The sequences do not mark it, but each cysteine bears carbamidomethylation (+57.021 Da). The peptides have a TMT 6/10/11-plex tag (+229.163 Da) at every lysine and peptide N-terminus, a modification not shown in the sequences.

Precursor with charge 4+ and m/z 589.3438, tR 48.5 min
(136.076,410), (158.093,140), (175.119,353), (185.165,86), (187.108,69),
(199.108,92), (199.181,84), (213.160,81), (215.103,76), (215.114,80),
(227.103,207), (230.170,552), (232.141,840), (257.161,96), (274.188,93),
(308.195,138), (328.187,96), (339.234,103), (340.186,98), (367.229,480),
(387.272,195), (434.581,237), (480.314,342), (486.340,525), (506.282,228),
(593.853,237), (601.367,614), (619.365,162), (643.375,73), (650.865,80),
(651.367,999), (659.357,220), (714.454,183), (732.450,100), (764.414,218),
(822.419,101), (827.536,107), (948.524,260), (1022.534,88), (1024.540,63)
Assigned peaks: 175.119 [y1], 274.188 [y2], 387.272 [y3], 486.340 [y4], 601.367 [y5], 714.454 [y6], 827.536 [y7], 367.229 [b1], 480.314 [b2], 643.375 [b3], 593.853 [b6++], 651.367 [b7++], 434.581 [b7+++], 764.414 [b9++], 158.093 [y1-NH3], 257.161 [y2-NH3], 339.234 [a1], 185.165 [int. VL-CO], 187.108 [int. DV-CO], 199.108 [int. PE-CO], 213.160 [int. VL], 215.103 [int. DV], 227.103 [int. PE], 328.187 [int. IDV], 340.186 [int. PEL], 659.357 [int. AKDD], 136.076 [Y immonium], 230.170 [tag ion]
Candidate: HLYAKDDPELIDVLVR
Posterior probability: 0.99
Also possible: none found
Elemental formula: C102[13C]8H178N24[15N]2O30; Intensity explained: 76%; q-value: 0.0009; Protein: Superkiller complex protein 3 (Skic3, F8VPK0); Protein positions: 1528-1543; Protein's organism: Mus musculus; Stretches of unproven order: A4-D6, P8-E9

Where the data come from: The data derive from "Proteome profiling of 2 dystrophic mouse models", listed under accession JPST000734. The material is from Mus musculus. Proteome profiling of tibialis anterior muscle from wild-type C57BL/6 mice and two dystrophin-deficient Duchenne muscular dystrophy models (mdx and mdx52) at three ages, with three mice per group. Each age was analysed as one TMT10 set containing all three genotypes, then fractionated by peptide isoelectric focusing. Sample details: strain: C57BL/6 background; material: tibialis anterior muscle; health: mixed: healthy and Duchenne muscular dystrophy models; time: 16 weeks of age; multiplexed genotypes: wild type, mdx, mdx52 (3 mice each); fraction: IEF fraction 65. Enzymatic digestion was performed using trypsin. Fragmentation was carried out by HCD, with Q Exactive as the instrument.